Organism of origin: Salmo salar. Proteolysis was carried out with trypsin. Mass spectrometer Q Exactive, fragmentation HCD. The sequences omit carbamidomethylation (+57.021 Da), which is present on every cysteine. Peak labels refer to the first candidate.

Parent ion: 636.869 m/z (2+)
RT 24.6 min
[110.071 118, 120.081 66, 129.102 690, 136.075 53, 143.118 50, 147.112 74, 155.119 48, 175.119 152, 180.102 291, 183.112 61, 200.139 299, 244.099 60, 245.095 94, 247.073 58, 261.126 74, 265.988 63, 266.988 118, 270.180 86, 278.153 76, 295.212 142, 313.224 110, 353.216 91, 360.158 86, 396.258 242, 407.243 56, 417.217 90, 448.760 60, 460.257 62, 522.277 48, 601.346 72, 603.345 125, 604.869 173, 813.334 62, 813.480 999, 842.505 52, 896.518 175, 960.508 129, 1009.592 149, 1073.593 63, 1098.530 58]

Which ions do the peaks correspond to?
m/z 175.12: y1 +R
m/z 603.35: y5
m/z 813.48: y7 +PI
m/z 407.24: y7^2+
m/z 960.51: y8 +M(ox)
m/z 1073.59: y9 +L
m/z 601.35: y10^2+ +K
m/z 200.14: b2 +AK
m/z 313.22: b3 +L
m/z 460.26: b4 +M(ox)
m/z 896.52: y8-64
m/z 183.11: b2-17
m/z 295.21: b3-18
m/z 396.26: b4-64
m/z 604.87: parent-64^2+
m/z 245.10: int(M(ox)P)
m/z 261.13: int(LM(ox))

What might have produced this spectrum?
AKLM(ox)PIVETVR
Probability: 99%

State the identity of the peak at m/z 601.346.
The ion at m/z 601.346 is y10^2+, corresponding to the last 10 residues (KLMPIVETVR), charge 2+.

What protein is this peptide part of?
Apolipoprotein A-I (APOA1, B5XBH3), residues 181 to 191.